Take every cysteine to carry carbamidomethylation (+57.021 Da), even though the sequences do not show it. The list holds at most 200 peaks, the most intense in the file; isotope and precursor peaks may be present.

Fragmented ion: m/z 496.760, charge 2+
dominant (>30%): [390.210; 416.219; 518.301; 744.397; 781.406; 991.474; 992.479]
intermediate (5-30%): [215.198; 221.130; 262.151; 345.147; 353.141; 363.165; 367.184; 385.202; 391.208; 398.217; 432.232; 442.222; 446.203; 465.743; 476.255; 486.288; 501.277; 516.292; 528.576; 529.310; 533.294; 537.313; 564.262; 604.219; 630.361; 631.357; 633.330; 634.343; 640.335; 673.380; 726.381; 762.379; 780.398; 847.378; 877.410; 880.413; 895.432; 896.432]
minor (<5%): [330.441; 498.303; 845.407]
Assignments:
- a2, 221.130
- y2, 262.151
- b3, 363.165
- y4-18, 398.217
- y4, 416.219
- b4-18, 446.203
- y5, 529.310
- y6, 630.361
- y7-18, 726.381
- y7, 744.397
Ranking:
1. TFNTIPGSR (0.99)
Chemical formula: C43H69N13O14
Calculated monoisotopic mass: 991.5087 Da
Bonds covered: 5 of 8
Measured neutral mass: 991.505 Da

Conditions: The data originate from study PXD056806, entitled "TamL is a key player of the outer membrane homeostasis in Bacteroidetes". Biological source: Flavobacterium johnsoniae. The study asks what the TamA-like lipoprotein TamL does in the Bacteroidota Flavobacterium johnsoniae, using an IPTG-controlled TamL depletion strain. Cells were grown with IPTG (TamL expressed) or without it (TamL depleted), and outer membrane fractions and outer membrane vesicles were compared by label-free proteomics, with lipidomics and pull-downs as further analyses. Enzyme: trypsin. What were the spectra measured on? timsTOF Pro.